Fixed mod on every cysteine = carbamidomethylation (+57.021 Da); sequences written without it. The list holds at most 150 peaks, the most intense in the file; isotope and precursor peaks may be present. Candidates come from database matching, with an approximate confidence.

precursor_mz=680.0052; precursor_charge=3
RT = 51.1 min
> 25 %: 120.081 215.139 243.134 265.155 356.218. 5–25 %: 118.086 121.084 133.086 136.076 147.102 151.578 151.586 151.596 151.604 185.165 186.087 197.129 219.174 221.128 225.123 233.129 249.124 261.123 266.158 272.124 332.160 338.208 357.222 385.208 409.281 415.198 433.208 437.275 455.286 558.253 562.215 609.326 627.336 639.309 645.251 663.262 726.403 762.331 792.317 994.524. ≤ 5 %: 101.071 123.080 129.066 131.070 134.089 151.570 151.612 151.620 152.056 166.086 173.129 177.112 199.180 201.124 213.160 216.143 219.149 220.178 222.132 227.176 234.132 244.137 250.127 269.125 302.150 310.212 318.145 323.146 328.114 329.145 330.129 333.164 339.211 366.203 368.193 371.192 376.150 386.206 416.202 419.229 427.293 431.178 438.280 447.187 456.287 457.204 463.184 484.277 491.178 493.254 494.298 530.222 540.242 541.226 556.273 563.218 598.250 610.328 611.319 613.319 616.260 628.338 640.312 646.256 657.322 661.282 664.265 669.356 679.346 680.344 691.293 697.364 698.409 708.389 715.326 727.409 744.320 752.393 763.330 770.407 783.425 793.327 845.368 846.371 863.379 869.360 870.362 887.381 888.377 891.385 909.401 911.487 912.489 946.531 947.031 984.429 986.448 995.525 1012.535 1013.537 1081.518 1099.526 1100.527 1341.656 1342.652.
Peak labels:
- y1+, 118.086
- y2+, 265.155
- y3+, 366.203
- b2+, 243.134
- b3+, 356.218
- b4+, 455.286
- b6+, 627.336
- b7+, 726.403
- b8+, 783.425
- b9+, 911.487
- b10+, 1012.535
- b13+, 1341.656
- y4-H2O+, 419.229
- y8-H2O+, 909.401
- b2-H2O+, 225.123
- b3-H2O+, 338.208
- b4-H2O+, 437.275
- b5-H2O+, 494.298
- b6-H2O+, 609.326
- b7-H2O+, 708.389
- b10-H2O+, 994.524
- a2+, 215.139
- a4+, 427.293
- a7+, 698.409
- internal-TV-CO, 173.129
- internal-LV-CO, 185.165
- internal-GQ, 186.087
- internal-IL-CO, 199.180
- internal-TV, 201.124
- internal-LV, 213.160
- internal-TF-CO, 221.128
- internal-IL, 227.176
- internal-PY-CO, 233.129
- internal-TF, 249.124
- internal-PY, 261.123
- internal-VGD, 272.124
- internal-DDP, 328.114
- internal-GDVG, 329.145
- internal-VDD, 330.129
- internal-PYA, 332.160
- internal-VGDV, 371.192
- internal-DPY, 376.150
- internal-LVGD, 385.208
- internal-VGQT, 386.206
- internal-TVDD, 431.178
- internal-PYAT, 433.208
- internal-DPYA, 447.187
- internal-DDPY, 491.178
- imm Q, 101.071
- imm F, 120.081
- imm Y, 136.076
- imm F isotope, 121.084
- a2+ isotope, 216.143
- internal-TF-CO isotope, 222.132
- internal-PY-CO isotope, 234.132
- b2+ isotope, 244.137
- internal-TF isotope, 250.127
- y2+ isotope, 266.158
- internal-PYA isotope, 333.164
- b3-H2O+ isotope, 339.211
- b3+ isotope, 357.222
- b4-H2O+ isotope, 438.280
- b4+ isotope, 456.287
- b6-H2O+ isotope, 610.328
- b6+ isotope, 628.338
- b7+ isotope, 727.409
- b9+ isotope, 912.489
- b10-H2O+ isotope, 995.525
- b10+ isotope, 1013.537
- b13+ isotope, 1342.652
Possible peptides:
1. EILVGDVGQTVDDPYATFV: 0.99
Modified residues: none | Elemental formula: C92H140N20O32 | Share of listed intensity explained: 65% | Bonds covered: 12 of 18 | Source protein: Cofilin-1 (CFL1, P23528) | Measured neutral mass: 2036.994 Da

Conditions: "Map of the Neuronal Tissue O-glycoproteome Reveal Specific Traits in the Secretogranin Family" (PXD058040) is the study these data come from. Biological source: Homo sapiens. Sample conditions: strain: SH-SY5Y; material: conditioned culture medium (secretome); genotype: wild type; medium: serum-free RPMI. Digestion of the proteins employed trypsin. Spectra from Orbitrap Fusion, fragmentation method HCD.